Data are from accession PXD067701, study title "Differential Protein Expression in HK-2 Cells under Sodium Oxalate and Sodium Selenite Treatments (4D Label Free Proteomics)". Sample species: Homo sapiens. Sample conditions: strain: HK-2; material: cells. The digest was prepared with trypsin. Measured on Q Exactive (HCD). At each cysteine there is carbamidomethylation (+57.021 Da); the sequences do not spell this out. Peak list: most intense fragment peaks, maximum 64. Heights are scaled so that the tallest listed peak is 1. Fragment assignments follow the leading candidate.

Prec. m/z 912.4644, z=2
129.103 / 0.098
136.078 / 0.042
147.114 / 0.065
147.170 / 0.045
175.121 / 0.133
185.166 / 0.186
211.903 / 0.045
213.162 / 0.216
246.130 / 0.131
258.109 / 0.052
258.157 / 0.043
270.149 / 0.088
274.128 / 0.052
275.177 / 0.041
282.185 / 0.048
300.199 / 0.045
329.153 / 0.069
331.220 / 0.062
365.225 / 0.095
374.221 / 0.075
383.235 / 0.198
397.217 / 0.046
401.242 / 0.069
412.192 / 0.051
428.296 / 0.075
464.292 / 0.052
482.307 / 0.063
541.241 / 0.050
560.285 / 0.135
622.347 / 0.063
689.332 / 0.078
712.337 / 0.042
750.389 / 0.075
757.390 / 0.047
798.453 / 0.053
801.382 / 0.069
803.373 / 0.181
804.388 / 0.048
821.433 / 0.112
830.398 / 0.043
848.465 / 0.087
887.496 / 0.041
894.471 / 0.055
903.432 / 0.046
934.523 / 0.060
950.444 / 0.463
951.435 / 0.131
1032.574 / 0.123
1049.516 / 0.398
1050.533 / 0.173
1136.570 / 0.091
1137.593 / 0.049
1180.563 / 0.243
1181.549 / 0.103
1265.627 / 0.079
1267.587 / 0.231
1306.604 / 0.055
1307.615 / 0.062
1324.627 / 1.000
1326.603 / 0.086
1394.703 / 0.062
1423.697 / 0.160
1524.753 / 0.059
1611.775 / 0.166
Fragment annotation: {"y1": 175.121, "y3": 374.221, "y5": 560.285, "y6": 689.332, "y7": 803.373, "y8": 950.444, "y9": 1049.516, "y10": 1180.563, "y11": 1267.587, "y12": 1324.627, "y13": 1423.697, "y13++": 712.337, "y14": 1524.753, "y15": 1611.775, "b2": 213.162, "b3": 300.199, "b4": 401.242, "y12-H2O": 1306.604, "b3-H2O": 282.185, "b4-H2O": 383.235, "b5-H2O": 482.307, "b8-H2O": 757.390, "a2": 185.166, "y12-H2O 13C": 1307.615}
Ranking: {"LVSTVGSMVFNEGEAQR": "99%"}
Chemical formula: C77H126N22O27S | Monoisotopic mass: 1822.8883 Da | Mass error: +14.2 ppm | Matched intensity: 60% | Bonds covered: 13 of 16 | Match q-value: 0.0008 | Source protein: Ribosome-binding protein 1 (RRBP1, Q9P2E9) | Residues: 653-669 | Measured neutral mass: 1822.914 Da | Peptide ends: one end was not made by the enzyme